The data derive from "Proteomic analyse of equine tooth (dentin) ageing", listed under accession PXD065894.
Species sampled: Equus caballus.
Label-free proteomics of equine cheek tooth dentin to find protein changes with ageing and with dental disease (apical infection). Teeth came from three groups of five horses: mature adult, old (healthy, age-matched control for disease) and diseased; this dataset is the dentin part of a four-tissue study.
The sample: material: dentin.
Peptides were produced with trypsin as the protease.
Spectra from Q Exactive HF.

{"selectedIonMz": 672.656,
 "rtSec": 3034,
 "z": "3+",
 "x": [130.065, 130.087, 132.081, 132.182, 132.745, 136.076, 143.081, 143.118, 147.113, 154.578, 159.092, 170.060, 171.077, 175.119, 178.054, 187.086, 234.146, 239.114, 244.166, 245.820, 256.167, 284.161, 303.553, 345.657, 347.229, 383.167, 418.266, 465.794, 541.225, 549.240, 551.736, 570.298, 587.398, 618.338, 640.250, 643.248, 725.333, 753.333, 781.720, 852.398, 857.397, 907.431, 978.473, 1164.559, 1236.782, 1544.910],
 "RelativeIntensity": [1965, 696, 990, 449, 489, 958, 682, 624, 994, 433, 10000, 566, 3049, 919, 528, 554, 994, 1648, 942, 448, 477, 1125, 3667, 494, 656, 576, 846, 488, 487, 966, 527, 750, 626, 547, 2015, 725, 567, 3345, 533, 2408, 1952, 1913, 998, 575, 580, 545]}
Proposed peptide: THGSPC[+57.0215]LVWASSDAEALSK
Match confidence: near certain
Modifications: carbamidomethylation on C6
Theoretical neutral mass: 2014.9418 Da
Share of listed intensity explained: 49%
Backbone bonds with an ion: 11 of 18
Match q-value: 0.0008
Species: Equus caballus
Stretches of unproven order: T1-H2, G3-S4, P5-C6, S11-E15
Labelled peaks:
- imm(W), 159.09
- b7, 753.33
- b8, 852.40
- b6, 640.25
- y9, 907.43
- b2, 239.11
- y10, 978.47
- y2, 234.15
- y1, 147.11
- y4, 418.27
- y1-NH3, 130.09
- y3, 347.23
- b4, 383.17
- y11, 1164.56